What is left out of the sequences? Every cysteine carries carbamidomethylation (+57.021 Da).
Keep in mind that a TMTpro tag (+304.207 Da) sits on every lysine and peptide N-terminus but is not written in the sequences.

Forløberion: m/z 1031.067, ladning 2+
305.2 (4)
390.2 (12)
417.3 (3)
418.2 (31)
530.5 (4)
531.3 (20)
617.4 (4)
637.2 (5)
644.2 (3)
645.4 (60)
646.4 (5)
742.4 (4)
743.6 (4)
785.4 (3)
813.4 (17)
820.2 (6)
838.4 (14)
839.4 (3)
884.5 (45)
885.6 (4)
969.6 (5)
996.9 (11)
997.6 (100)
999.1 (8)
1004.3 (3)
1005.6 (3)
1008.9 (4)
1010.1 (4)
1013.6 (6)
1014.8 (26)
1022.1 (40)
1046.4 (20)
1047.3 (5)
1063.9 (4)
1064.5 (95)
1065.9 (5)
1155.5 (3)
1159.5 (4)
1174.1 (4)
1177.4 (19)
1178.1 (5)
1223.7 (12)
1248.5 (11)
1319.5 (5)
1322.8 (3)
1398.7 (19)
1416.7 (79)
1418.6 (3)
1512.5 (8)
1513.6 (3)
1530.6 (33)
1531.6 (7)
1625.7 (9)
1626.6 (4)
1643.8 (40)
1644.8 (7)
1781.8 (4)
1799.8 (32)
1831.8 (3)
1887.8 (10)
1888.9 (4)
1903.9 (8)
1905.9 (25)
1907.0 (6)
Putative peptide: none found
Observed mass: 2060.119 Da

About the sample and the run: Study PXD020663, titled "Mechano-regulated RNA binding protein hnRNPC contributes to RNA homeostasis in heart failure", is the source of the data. The origin of the sample is Homo sapiens. Peptides were produced with trypsin as the protease. Fragmentation by CID; spectra measured on Orbitrap Fusion Lumos. Fragments were measured at unit resolution, so match them within 0.5 m/z.